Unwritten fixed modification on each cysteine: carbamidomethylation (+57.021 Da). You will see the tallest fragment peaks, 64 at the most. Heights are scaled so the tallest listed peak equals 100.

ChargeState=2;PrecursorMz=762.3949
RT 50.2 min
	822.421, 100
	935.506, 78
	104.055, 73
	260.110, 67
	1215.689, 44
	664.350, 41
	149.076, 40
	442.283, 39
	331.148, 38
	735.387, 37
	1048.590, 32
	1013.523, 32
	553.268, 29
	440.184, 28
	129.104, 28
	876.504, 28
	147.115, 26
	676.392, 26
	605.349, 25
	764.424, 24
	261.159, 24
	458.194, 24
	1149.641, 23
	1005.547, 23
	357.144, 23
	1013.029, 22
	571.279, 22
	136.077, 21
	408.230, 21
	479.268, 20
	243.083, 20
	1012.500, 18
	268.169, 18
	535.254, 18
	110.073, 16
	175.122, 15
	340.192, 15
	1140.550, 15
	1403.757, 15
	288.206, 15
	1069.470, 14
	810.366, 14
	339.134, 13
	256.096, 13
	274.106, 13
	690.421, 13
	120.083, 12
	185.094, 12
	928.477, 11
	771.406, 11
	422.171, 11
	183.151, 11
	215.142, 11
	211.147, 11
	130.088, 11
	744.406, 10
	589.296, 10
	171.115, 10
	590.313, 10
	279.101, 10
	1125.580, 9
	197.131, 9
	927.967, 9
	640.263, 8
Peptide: DGTTTLLSAGQAFNK
Confidence: probable
PTMs: none
Precursor mass error: +8.2 ppm
Intensity explained: 38%
Protein match: M3 family oligoendopeptidase (RAK27_06750, A0AAW9JS55)
Position in protein: 187-201
Taxon: Carnobacterium maltaromaticum
Peaks accounted for:
147.115	y(1)
261.159	y(2)
408.230	y(3)
479.268	y(4)
664.350	y(6)
735.387	y(7)
822.421	y(8)
935.506	y(9)
1048.590	y(10)
1149.641	y(11)
274.106	b(3)
589.296	b(6)
129.104	y(1)-18
130.088	y(1)-17
256.096	b(3)-18
357.144	b(4)-18
458.194	b(5)-18
571.279	b(6)-18
771.406	b(8)-18
120.083	immonium F

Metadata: Sample details: material: bacterial cells; medium: meat simulation medium; time: exponential growth phase. Cleaved with trypsin. Run on Q Exactive HF-X, fragmented with HCD.